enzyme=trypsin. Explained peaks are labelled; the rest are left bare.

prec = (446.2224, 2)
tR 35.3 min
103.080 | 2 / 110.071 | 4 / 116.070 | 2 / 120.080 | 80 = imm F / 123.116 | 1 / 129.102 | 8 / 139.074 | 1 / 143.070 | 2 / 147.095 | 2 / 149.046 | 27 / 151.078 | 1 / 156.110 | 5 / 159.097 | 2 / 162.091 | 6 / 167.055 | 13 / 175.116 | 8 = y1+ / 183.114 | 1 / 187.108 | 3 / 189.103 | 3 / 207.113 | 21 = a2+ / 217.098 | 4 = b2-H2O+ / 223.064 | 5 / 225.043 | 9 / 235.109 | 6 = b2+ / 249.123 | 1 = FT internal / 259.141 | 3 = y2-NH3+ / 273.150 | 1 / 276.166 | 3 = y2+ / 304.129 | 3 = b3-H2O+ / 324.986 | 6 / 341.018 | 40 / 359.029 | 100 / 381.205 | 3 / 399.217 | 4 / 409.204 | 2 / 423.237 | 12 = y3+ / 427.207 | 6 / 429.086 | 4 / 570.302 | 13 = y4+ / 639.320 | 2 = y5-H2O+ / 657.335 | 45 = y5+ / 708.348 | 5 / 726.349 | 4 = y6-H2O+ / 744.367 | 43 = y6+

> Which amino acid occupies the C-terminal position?
Arginine (R).

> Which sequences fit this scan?
- FSSFFTR | almost certain